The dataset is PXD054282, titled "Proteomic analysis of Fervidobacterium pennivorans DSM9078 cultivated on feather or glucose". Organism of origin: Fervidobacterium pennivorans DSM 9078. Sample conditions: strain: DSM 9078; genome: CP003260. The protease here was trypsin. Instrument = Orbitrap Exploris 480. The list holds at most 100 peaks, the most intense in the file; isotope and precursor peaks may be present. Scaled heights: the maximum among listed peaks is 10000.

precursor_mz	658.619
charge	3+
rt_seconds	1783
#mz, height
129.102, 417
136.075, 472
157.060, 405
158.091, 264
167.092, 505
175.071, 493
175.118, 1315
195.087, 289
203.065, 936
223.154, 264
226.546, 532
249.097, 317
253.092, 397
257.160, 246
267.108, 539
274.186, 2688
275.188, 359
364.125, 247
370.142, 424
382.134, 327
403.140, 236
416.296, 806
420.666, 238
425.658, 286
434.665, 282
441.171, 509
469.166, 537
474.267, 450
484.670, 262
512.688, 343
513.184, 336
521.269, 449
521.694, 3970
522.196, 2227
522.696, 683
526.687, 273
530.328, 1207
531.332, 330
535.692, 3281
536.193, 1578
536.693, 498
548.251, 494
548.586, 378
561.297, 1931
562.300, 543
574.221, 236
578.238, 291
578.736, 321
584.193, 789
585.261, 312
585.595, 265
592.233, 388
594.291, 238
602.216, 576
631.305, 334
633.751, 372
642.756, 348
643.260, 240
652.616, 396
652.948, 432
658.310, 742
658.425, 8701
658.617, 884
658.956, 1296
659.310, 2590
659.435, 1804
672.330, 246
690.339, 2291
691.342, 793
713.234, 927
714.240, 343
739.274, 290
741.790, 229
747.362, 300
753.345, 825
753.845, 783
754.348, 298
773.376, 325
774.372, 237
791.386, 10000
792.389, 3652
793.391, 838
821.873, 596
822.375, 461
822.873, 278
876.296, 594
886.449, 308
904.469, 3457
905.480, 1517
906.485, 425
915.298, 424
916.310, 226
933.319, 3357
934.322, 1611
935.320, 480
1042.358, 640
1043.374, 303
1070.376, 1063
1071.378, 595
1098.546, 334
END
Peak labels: 175.118 y1 +R, 274.186 y2 +V, 474.267 y4 +AE, 561.297 y5 +S, 690.339 y6 +E, 791.386 y7 +T, 904.469 y8 +I, 521.269 y9^2 +H, 1098.546 y10 +G, 631.305 y11^2 +Y, 753.345 y13^2 +DE, 821.873 y14^2 +H, 548.251 y14^3, 203.065 b2 +SD, 469.166 b4 +EH, 584.193 b5 +D, 713.234 b6 +E, 876.296 b7 +Y, 933.319 b8 +G, 1070.376 b9 +H, 535.692 b9^2, 592.233 b10^2 +I, 642.756 b11^2 +T, 158.091 y1-NH3, 257.160 y2-NH3, 672.330 y6-H2O, 773.376 y7-H2O, 526.687 b9-H2O^2, 633.751 b11-H2O^2, 741.790 b13-H2O^2, 175.071 a2, 441.171 a4, 652.616 p-H2O^3, 658.617 p^3, 167.092 int(GH-CO), 195.087 int(GH), 249.097 int(EH-H2O), 253.092 int(HD), 267.108 int(EH), 364.125 int(DEH-H2O), 382.134 int(DEH), 136.075 Imm-Y, 275.188 y2+i, 536.193 b9^2+i, 536.693 b9^2+2i, 548.586 y14^3+i, 562.300 y5+i, 643.260 b11^2+i, 652.948 p-H2O^3+i, 658.956 p^3+i, 691.342 y6+i, 714.240 b6+i, 753.845 y13^2+i, 754.348 y13^2+2i, 774.372 y7-H2O+i, 792.389 y7+i, 793.391 y7+2i, 822.375 y14^2+i, 822.873 y14^2+2i, 905.480 y8+i, 906.485 y8+2i, 934.322 b8+i, 935.320 b8+2i, 1071.378 b9+i
Ranked matches: {"SDEHDEYGHITESAEVR": "99%"}
Mods: none
Monoisotopic mass: 1972.8399 Da
Explained intensity: 66%
From protein: 2-oxoacid:acceptor oxidoreductase, alpha subunit (Ferpe_0301, H9UA99)
Position in protein: 414-430
Termini: one end was not made by the enzyme
Order not fixed by the main ion series: S1-D2, A14-E15